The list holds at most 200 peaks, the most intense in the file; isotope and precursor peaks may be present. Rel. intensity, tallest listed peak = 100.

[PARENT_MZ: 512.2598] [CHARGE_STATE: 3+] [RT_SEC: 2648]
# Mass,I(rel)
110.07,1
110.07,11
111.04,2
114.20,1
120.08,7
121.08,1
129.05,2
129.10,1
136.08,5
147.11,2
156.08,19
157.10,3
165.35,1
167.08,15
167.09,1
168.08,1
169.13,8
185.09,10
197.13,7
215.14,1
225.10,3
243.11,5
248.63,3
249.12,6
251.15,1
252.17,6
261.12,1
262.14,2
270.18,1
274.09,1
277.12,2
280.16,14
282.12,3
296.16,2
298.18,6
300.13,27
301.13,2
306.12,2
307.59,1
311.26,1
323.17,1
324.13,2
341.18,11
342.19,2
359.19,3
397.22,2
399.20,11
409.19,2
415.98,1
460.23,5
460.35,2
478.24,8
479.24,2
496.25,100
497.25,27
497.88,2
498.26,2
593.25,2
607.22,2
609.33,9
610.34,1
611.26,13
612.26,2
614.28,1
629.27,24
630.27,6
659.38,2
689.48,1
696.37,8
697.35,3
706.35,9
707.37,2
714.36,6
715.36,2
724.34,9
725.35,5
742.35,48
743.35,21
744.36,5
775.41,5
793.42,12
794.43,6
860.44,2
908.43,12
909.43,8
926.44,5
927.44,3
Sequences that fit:
* EGHFSALPSLPVGSH: 0.99
Mods: none
Monoisotopic mass: 1533.7576 Da
Error: -0.0 ppm
Cleavages seen: 10 of 14
Protein's organism: Homo sapiens
Precursor neutral mass: 1533.758 Da
Peak labels: 156.08 y1+, 243.11 y2+, 300.13 y3+, 399.20 y4+, 496.25 y5+, 248.63 y5++, 609.33 y6+, 696.37 y7+, 793.42 y8+, 397.22 y8++, 324.13 b3+, 629.27 b6+, 742.35 b7+, 926.44 b9+, 225.10 y2-H2O+, 282.12 y3-H2O+, 478.24 y5-H2O+, 775.41 y8-H2O+, 306.12 b3-H2O+, 611.26 b6-H2O+, 724.34 b7-H2O+, 908.43 b9-H2O+, 129.10 internal VG-CO, 157.10 internal VG, 167.08 internal PS-H2O, 169.13 internal PV-CO, 185.09 internal PS, 197.13 internal PV, 280.16 internal LPS-H2O, 298.18 internal LPS, 341.18 internal PVGS, 110.07 imm. H, 120.08 imm. F, 121.08 imm. F iso1, 168.08 internal PS-H2O iso1, 301.13 y3+ iso1, 342.19 internal PVGS iso1, 479.24 y5-H2O+ iso1, 497.25 y5+ iso1, 498.26 y5+ iso2, 612.26 b6-H2O+ iso1, 630.27 b6+ iso1, 725.35 b7-H2O+ iso1, 743.35 b7+ iso1, 744.36 b7+ iso2, 794.43 y8+ iso1, 909.43 b9-H2O+ iso1, 927.44 b9+ iso1

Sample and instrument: Sample source (organism): Homo sapiens. Fragmentation by HCD.